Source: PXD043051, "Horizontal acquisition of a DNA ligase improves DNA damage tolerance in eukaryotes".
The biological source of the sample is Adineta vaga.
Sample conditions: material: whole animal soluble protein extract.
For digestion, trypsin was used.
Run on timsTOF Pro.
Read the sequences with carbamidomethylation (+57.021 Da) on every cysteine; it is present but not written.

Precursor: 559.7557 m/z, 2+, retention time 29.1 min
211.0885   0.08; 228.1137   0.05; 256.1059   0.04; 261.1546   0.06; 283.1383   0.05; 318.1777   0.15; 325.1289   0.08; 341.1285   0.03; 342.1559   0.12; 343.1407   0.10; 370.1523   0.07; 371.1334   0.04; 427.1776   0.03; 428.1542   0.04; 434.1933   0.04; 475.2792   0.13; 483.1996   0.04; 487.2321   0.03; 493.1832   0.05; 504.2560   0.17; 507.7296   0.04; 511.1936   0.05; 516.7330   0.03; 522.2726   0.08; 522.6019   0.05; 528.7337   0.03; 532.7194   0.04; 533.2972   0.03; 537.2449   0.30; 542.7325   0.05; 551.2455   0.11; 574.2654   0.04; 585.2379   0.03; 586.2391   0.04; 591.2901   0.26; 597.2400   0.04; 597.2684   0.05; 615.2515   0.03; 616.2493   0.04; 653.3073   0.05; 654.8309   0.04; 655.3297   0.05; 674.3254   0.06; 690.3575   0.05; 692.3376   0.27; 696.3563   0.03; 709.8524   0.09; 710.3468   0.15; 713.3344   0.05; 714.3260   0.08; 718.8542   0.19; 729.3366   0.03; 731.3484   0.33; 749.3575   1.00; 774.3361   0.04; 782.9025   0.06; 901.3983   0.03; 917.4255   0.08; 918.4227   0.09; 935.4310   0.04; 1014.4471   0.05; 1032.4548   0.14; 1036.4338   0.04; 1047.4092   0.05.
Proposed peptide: NS[-18.0106]WGTSWGNK, about even; alternatively NSWGT[-18.0106]SWGNK, less likely
The fragments leave the site open.
Precursor neutral mass: 1117.497 Da
Peak assignments (first sequence): 228.11: int S[-18.0106]W-CO, 256.11: int S[-18.0106]W, 261.15: y2, 318.18: y3, 342.16: a3, 370.15: b3, 427.18: b4, 487.23: y4-NH3, 504.26: y4, 511.19: b5-NH3, 551.25: parent-NH3++, 574.27: y5-NH3, 591.29: y5, 597.24: b6-H2O, 615.25: b6, 674.33: y6-H2O, 692.34: y6, 731.35: y7-H2O, 749.36: y7, 917.43: y8-H2O, 918.42: y8-NH3, 935.43: y8